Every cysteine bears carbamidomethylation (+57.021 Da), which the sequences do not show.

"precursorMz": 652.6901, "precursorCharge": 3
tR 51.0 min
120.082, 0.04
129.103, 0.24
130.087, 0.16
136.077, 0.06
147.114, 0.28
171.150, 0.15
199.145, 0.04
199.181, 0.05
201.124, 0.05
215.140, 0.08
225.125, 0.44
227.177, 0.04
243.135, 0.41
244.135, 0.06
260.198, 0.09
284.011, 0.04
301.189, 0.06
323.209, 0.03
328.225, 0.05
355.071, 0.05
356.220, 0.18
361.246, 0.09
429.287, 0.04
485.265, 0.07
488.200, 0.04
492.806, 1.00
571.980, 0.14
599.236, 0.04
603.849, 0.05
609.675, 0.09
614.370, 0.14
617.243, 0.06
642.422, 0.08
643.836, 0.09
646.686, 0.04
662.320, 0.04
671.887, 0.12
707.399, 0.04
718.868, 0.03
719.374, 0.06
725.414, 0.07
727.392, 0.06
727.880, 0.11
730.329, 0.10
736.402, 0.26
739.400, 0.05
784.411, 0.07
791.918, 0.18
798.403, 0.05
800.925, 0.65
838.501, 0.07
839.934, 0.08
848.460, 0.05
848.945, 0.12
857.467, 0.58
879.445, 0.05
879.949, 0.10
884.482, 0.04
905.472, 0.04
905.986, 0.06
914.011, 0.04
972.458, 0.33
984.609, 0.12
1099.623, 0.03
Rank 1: [+42.0106]-SILEEDKDWRPAITIK
ID confidence: 99%
Mods: acetylation on the N-terminus; Molecular formula: C88H142N22O28; Calculated monoisotopic mass: 1955.0364 Da; Intensity explained: 78%
Explained peaks:
129.103 y1-H2O
130.087 y1-NH3
147.114 y1
199.181 int IL-CO
215.140 a2
225.125 b2-H2O
227.177 int IL
243.135 b2
260.198 y2
328.225 a3
356.220 b3
361.246 y3
485.265 b4
488.200 int EDKD
492.806 y8++
571.980 y14+++
609.675 y15+++
614.370 y10++
642.422 y6
646.686 precursor-H2O+++
671.887 y11++
727.392 y12-H2O++
736.402 y12++
791.918 y13-H2O++
798.403 b13++
800.925 y13++
839.934 b14-H2O++
848.460 y14-H2O++
848.945 b14++
857.467 y14++
905.472 b15++
914.011 y15++
972.458 b8
984.609 y8
1099.623 y9

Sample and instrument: The sample was prepared from Homo sapiens. Fragmentation by HCD.